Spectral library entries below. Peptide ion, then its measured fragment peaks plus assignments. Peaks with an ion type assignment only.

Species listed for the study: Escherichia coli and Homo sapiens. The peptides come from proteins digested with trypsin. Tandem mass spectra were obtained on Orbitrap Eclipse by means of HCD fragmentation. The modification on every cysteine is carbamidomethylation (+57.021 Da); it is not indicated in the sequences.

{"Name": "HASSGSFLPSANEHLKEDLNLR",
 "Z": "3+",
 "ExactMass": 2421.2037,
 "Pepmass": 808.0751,
 "msms": [[110.071,56.09,"H immonium"],[120.081,8.45,"F immonium"],[175.119,31.31,"y1"],[181.108,33.44,"a2"],[209.103,100.00,"b2"],[296.136,8.42,"b3"],[358.160,10.34,"internal EDL"],[515.331,27.48,"y4"],[569.323,10.49,"y9²⁺"],[630.357,12.33,"y5"],[674.289,11.04,"b7"],[759.397,21.33,"y6"],[787.372,20.91,"b8"],[802.073,15.97,"precursor-H2O³⁺"],[802.407,40.88,"precursor-NH3³⁺"],[818.426,57.17,"y14²⁺"],[874.969,13.44,"y15²⁺"],[887.495,32.79,"y7"],[1000.579,25.46,"y8"],[1064.046,11.48,"y19²⁺"],[1099.056,10.69,"y20-NH3²⁺"],[1107.561,42.04,"y20²⁺"],[1137.635,17.44,"y9"],[1143.079,21.20,"y21²⁺"],[1285.575,8.19,"b13"],[1380.723,10.15,"y11"],[1635.843,36.14,"y14"]]}
P(correct): 0.99

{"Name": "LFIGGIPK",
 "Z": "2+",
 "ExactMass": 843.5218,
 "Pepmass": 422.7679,
 "msms": [[84.081,12.59,"K-NH3 immonium"],[86.096,80.71,"L/I immonium"],[120.081,100.00,"F immonium"],[129.102,32.03,"y1-H2O"],[130.086,6.04,"y1-NH3"],[143.118,23.16,"internal IG-CO"],[147.113,14.36,"y1"],[171.113,3.79,"internal IG"],[183.149,4.32,"internal IP-CO"],[211.144,2.52,"internal IP"],[226.155,9.50,"y2-H2O"],[228.134,6.14,"internal IGG"],[233.165,42.82,"a2"],[244.165,65.67,"y2"],[261.160,13.88,"b2"],[341.218,2.44,"internal IGGI"],[375.202,4.48,"internal FIGG"],[471.292,12.78,"y5"],[584.376,20.89,"y6"],[731.443,7.01,"y7"]]}
P(correct): 0.99

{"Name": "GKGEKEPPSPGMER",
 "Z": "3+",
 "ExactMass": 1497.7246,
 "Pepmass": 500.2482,
 "msms": [[158.092,6.39,"y1-NH3"],[169.097,6.57,"b2-NH3"],[175.118,30.78,"y1"],[186.123,22.61,"b2"],[226.117,6.56,"b3-NH3"],[240.134,10.68,"internal EK-H2O"],[258.144,11.51,"internal EK"],[295.141,51.06,"y5²⁺"],[315.167,9.92,"b6²⁺"],[363.692,18.69,"b7²⁺"],[412.218,10.26,"b8²⁺"],[435.710,41.60,"y8²⁺"],[444.209,17.99,"internal GEKE"],[455.735,9.16,"b9²⁺"],[483.258,7.83,"b5-NH3"],[492.223,32.26,"y4"],[589.276,100.00,"y5"],[611.313,11.83,"b6-H2O"],[629.325,8.83,"b6"],[657.307,9.69,"y12²⁺"],[676.307,25.46,"y6"],[773.359,33.32,"y7"],[870.412,41.54,"y8"],[892.452,6.94,"b9-H2O"],[910.463,8.78,"b9"]]}
P(correct): 0.99

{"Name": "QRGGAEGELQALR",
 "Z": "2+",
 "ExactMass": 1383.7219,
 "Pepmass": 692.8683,
 "msms": [[101.071,5.21,"a1"],[158.092,4.80,"y1-NH3"],[175.119,38.42,"y1"],[242.150,5.57,"internal LQ"],[268.141,8.40,"b2-NH3"],[271.177,7.95,"y2-NH3"],[285.167,7.82,"b2"],[342.214,3.41,"y3-NH3"],[359.240,4.09,"y3"],[428.214,3.82,"internal GELQ"],[449.724,3.60,"b9²⁺"],[487.298,3.63,"y4"],[513.752,5.21,"b10²⁺"],[549.269,3.27,"b11²⁺"],[599.289,5.91,"b6"],[600.382,10.53,"y5"],[683.862,67.58,"precursor-H2O²⁺"],[684.357,100.00,"precursor-NH3²⁺"],[785.353,15.90,"b8"],[786.445,18.64,"y7"],[898.438,6.09,"b9"],[915.485,7.17,"y8"],[1026.489,4.58,"b10"],[1043.544,5.35,"y10"],[1069.532,3.28,"a11"],[1097.529,6.97,"b11"],[1100.565,27.51,"y11"],[1182.619,9.36,"a12"],[1210.611,8.05,"b12"],[1239.638,3.38,"y12-NH3"]]}
P(correct): 0.99